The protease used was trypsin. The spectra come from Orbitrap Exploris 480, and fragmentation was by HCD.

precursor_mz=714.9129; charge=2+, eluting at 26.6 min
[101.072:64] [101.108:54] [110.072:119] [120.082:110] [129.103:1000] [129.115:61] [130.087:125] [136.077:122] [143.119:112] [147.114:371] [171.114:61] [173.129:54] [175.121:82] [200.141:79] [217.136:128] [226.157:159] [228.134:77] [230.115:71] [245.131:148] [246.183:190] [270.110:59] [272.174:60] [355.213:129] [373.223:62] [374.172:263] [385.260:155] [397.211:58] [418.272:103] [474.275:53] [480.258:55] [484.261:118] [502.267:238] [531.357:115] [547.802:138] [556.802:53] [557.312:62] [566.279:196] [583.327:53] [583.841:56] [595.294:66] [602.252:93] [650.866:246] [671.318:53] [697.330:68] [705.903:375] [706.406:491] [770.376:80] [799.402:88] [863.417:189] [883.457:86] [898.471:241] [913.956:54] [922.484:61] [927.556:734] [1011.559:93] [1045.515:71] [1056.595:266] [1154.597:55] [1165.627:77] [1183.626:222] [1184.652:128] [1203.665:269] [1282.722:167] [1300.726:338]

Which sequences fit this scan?
KPFEPEAVLTAVK (almost certain, 99%)

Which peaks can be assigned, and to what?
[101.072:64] [?] [101.108:54] [a1] [110.072:119] [?] [120.082:110] [F immonium] [129.103:1000] [y1-H2O] [129.115:61] [?] [130.087:125] [y1-NH3] [136.077:122] [?] [143.119:112] [internal-AV-CO] [147.114:371] [y1] [171.114:61] [internal-AV] [173.129:54] [?] [175.121:82] [?] [200.141:79] [?] [217.136:128] [internal-PF-CO] [226.157:159] [b2] [228.134:77] [?] [230.115:71] [?] [245.131:148] [internal-PF] [246.183:190] [y2] [270.110:59] [?] [272.174:60] [?] [355.213:129] [b3-H2O] [373.223:62] [b3] [374.172:263] [internal-PFE] [385.260:155] [?] [397.211:58] [internal-PEAV] [418.272:103] [y4] [474.275:53] [a4] [480.258:55] [?] [484.261:118] [b4-H2O] [502.267:238] [b4] [531.357:115] [y5] [547.802:138] [b10-H2O^2+] [556.802:53] [b10^2+] [557.312:62] [?] [566.279:196] [?] [583.327:53] [b11-H2O^2+] [583.841:56] [?] [595.294:66] [?] [602.252:93] [?] [650.866:246] [y12^2+] [671.318:53] [?] [697.330:68] [?] [705.903:375] [precursor-H2O^2+] [706.406:491] [precursor-NH3^2+] [770.376:80] [?] [799.402:88] [b7] [863.417:189] [?] [883.457:86] [?] [898.471:241] [b8] [913.956:54] [?] [922.484:61] [?] [927.556:734] [y9] [1011.559:93] [b9] [1045.515:71] [?] [1056.595:266] [y10] [1154.597:55] [?] [1165.627:77] [b11-H2O] [1183.626:222] [b11] [1184.652:128] [?] [1203.665:269] [y11] [1282.722:167] [b12] [1300.726:338] [y12]

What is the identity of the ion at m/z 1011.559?
The ion observed at m/z 1011.559 is b9. It represents the first 9 residues (KPFEPEAVL), charge 1+.

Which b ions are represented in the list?
b2, b3, b4, b7, b8, b9, b10, b11 and b12.

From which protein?
Response regulator (C3Y92_14665, A0A4P6I3E0, Solidesulfovibrio carbinolicus), residues 101 to 113.